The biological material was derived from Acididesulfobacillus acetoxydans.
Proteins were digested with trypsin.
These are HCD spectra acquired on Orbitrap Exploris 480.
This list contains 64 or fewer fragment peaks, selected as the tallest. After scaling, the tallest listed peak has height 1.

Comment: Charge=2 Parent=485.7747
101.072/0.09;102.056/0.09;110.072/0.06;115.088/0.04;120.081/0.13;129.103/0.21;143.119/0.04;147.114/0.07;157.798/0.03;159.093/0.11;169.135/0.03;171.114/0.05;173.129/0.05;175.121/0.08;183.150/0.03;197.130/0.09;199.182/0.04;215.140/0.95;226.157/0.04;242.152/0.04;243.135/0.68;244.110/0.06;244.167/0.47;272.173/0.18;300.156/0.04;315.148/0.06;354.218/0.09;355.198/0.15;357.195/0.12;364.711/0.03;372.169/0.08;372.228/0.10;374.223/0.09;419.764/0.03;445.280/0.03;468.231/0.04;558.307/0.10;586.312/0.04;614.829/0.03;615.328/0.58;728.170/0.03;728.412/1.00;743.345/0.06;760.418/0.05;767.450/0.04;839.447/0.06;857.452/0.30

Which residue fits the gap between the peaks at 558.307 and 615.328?
Measured gap 57.021 versus residue mass 57.021: a match to glycine (G).

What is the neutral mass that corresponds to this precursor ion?
969.535 Da, obtained as 2 × (m/z − 1.00728).

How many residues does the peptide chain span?
Residues: 8.

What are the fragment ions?
147.114  y1 +K
244.167  y2 +P
372.228  y3 +Q
558.307  y4 +W
615.328  y5 +G
728.412  y6 +L
364.711  y6^2
857.452  y7 +E
243.135  b2 +LE
129.103  y1-H2O
226.157  y2-H2O
354.218  y3-H2O
355.198  y3-NH3
839.447  y7-H2O
215.140  a2
143.119  internal LG-CO
171.114  internal LG
244.110  internal GW
300.156  internal ELG
315.148  internal WQ
357.195  internal LGW
372.169  internal GWQ
101.072  immonium Q
102.056  immonium E
159.093  immonium W

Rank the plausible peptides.
LELGWQPK
Probability: 99%

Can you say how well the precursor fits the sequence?
The calculated m/z comes out at 485.7715, for an error of +6.7 ppm.

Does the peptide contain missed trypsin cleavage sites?
No site was missed.

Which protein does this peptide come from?
NAD dependent epimerase/dehydratase family (DEACI_2078, A0A8S0X7A8), residues 281 to 288.